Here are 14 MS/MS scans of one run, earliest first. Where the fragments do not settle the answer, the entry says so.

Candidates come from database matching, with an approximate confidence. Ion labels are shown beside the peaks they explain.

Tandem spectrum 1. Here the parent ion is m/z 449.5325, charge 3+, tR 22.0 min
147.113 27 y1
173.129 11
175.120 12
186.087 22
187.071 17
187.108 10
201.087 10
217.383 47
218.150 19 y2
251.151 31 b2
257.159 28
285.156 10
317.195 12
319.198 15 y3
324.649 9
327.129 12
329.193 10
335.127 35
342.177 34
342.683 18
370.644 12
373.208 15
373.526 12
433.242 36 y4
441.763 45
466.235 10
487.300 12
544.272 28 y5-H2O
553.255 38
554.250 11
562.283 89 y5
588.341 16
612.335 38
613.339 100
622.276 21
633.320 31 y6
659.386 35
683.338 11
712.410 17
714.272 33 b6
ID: IHMGN(deam)C(cam)AENTAK
Confidence: probable
Matched intensity: 31% | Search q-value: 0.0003 | Protein: Acetyl-CoA acetyltransferase, mitochondrial (ACAT1, Q29RZ0) | Order taken from the database: I1-H2, M3-C6

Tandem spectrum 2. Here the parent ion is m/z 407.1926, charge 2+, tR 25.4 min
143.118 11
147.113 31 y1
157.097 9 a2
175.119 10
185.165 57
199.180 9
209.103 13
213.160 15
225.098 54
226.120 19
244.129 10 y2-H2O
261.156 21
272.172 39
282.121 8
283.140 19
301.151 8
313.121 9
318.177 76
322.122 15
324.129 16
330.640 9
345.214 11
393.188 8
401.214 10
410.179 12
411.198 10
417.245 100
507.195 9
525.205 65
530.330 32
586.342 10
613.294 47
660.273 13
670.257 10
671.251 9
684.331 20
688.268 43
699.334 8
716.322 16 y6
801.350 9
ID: PSGFYDK
Confidence: outside chance
Runners-up: PEDAEPR (outside chance)
More than one peptide fits the precursor and some of the fragments.

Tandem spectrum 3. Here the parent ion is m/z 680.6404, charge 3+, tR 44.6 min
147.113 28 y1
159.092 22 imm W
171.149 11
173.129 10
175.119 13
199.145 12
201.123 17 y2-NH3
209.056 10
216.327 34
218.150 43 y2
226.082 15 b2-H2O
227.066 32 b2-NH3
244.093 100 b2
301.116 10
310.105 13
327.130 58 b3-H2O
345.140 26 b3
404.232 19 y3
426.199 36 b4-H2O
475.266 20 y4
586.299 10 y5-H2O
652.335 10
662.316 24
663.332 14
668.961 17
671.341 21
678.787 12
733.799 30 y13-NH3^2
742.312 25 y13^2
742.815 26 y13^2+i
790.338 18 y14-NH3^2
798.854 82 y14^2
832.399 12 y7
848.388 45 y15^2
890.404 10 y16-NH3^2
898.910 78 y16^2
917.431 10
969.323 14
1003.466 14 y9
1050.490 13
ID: DQTVIQNTDGNNNEAWAK + a sodium ion in place of a proton (+21.982 Da) (site open)
Confidence: probable
Protein: Serotransferrin (TF, Q29443)

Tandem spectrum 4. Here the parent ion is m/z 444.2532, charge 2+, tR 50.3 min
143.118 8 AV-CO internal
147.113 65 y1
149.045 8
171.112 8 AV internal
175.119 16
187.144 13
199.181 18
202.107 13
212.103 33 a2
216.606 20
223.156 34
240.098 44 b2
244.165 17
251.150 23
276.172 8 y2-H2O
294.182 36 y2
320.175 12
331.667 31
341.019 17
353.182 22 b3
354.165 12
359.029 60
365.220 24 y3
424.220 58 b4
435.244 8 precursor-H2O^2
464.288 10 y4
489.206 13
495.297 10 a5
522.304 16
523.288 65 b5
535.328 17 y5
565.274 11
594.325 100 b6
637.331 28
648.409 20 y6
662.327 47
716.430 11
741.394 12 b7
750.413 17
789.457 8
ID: QE(-h2o)IAVAFK
Confidence: probable
Matched intensity: 55% | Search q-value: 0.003 | Order taken from the database: Q1-E2

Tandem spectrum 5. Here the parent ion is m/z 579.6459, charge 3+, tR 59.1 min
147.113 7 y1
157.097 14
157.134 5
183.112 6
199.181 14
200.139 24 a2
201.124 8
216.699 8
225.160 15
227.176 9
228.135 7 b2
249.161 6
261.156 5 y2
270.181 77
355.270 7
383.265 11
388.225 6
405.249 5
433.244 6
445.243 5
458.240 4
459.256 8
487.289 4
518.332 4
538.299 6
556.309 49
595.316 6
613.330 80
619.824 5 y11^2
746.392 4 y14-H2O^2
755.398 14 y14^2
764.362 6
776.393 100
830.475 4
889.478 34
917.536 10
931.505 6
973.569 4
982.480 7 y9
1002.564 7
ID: NLGTIAK(cam)SGTSEFLNK
Confidence: outside chance

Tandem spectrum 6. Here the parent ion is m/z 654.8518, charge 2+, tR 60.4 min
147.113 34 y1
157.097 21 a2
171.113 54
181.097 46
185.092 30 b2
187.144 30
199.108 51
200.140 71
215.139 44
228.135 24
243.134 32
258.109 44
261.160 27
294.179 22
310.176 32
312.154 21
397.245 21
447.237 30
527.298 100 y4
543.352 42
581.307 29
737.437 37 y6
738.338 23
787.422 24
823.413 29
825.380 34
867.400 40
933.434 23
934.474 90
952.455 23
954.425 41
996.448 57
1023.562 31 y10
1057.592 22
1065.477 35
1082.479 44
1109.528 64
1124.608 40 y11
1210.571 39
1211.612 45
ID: PSTGGTAPLPPWK
Confidence: probable
Matched intensity: 19% | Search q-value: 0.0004 | Protein: Zyxin (ZYX, F6PUM3) | Order taken from the database: P1-S2, G4-A7, P8-L9, P10-W12

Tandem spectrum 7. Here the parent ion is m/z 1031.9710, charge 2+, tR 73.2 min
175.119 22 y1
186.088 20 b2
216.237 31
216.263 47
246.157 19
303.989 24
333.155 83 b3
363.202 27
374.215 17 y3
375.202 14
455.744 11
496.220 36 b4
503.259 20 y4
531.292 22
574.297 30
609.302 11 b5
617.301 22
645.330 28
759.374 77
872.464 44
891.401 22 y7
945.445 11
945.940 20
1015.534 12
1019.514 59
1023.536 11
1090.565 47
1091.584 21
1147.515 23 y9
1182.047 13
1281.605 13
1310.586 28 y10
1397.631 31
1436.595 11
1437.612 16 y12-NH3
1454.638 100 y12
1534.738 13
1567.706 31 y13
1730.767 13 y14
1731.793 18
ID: NAFYIGSYQQC(cam)IN(deam)EAQR
Confidence: favoured
Runners-up: NAFYIGSYQ(deam)QC(cam)INEAQR (outside chance); NAFYIGSYQQ(deam)C(cam)INEAQR (outside chance)
Same sequence; the site is what is uncertain.
Protein: Coatomer subunit epsilon (COPE, Q28104)

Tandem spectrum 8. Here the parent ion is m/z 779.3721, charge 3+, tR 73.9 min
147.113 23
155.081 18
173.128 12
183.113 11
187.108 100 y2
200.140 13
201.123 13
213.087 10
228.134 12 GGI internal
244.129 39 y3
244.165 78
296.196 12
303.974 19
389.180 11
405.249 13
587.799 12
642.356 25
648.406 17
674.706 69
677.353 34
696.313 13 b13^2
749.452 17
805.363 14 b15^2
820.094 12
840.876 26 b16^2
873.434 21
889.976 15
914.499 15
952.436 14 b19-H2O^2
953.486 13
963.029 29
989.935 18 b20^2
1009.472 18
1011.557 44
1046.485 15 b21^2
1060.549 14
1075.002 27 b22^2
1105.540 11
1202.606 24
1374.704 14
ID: C(cam)GPVHYSPEGGIHFAAPSGGLGPA isolated at M+1
Confidence: probable
Matched intensity: 30% | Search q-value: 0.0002 | Protein: Nucleoside diphosphate kinase (NME6, A0AAA9TUI5) | Order taken from the database: C1-H13, F14-A15, P17-G20, P23-A24

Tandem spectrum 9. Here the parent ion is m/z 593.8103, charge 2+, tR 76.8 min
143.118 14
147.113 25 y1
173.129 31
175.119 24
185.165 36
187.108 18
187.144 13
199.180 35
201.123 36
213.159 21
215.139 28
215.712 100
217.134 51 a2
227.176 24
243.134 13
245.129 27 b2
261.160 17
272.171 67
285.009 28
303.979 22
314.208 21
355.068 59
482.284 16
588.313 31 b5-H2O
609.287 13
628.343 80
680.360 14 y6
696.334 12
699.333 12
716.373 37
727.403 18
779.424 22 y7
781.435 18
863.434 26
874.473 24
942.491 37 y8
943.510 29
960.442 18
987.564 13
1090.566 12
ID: PFYVVAESFK
Confidence: uncertain

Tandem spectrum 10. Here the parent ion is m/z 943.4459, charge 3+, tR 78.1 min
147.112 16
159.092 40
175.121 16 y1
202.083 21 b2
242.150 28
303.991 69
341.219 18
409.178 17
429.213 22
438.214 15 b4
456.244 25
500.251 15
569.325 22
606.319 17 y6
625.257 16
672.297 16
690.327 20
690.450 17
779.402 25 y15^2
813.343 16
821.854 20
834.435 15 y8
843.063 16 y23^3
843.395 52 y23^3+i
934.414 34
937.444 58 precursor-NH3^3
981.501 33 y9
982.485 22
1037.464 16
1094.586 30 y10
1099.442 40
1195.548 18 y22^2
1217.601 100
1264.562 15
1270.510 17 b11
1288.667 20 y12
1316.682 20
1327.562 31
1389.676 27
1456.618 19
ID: SNVHDDC(cam)QVTNPATGHLFDLSSLSGR isolated at M+1
Confidence: probable
Matched intensity: 34% | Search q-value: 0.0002 | Protein: Cation-independent mannose-6-phosphate receptor (IGF2R, P08169) | Order taken from the database: S1-N2, D5-N11, P12-T14, G15-H16, D19-L20, S21-G25

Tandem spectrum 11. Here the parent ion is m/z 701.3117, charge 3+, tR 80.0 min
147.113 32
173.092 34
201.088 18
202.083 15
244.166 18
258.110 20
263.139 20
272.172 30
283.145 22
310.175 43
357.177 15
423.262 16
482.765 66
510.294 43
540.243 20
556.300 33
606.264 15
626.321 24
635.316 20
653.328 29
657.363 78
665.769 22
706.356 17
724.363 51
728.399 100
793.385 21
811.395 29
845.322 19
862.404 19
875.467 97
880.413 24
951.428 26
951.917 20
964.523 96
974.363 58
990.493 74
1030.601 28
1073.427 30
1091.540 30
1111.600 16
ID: unassigned

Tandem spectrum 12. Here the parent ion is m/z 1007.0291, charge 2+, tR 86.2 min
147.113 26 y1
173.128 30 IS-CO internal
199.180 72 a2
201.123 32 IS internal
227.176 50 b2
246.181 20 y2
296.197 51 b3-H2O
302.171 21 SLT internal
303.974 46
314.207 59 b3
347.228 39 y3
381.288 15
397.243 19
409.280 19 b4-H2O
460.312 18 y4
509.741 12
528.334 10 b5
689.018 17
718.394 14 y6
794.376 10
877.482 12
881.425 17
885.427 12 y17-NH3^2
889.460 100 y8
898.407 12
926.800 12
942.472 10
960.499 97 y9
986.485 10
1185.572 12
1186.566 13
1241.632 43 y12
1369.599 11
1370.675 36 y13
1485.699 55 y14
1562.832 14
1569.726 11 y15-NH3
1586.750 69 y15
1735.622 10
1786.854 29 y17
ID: LISLTDEN(-nh3)ALAGNEELTVK
Confidence: uncertain

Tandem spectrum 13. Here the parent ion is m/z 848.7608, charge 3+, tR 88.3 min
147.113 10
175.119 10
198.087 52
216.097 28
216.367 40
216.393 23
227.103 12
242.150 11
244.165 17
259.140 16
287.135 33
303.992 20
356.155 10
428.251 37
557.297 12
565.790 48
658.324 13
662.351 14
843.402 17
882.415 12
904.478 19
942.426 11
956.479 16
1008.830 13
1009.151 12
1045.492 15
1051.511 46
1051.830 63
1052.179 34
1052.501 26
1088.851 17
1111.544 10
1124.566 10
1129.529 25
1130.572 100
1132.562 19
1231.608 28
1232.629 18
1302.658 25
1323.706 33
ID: no reliable match

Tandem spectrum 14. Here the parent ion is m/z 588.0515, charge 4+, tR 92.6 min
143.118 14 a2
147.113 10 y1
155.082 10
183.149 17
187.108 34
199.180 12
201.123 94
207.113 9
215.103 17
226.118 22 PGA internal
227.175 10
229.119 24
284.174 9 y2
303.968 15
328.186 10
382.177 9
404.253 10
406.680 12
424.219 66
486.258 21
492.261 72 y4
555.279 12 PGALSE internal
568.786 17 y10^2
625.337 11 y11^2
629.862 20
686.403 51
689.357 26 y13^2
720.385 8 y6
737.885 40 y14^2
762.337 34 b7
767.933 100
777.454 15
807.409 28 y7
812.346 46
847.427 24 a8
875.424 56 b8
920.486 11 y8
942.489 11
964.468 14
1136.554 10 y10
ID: AVE(-h2o)HLDDLPGALSELSDLHAHK
Confidence: outside chance
Runners-up: AVEHLD(-h2o)DLPGALSELSDLHAHK (outside chance); AVEHLDD(-h2o)LPGALSELSDLHAHK (outside chance)
Same sequence; the site is what is uncertain.

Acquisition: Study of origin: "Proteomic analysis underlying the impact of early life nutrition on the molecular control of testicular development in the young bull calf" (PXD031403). The sample analysed here came from Bos taurus. Experimental condition: material: testes parenchyma. Protease used: trypsin. Mass spectrometer: Q Exactive. Fragmentation method: HCD.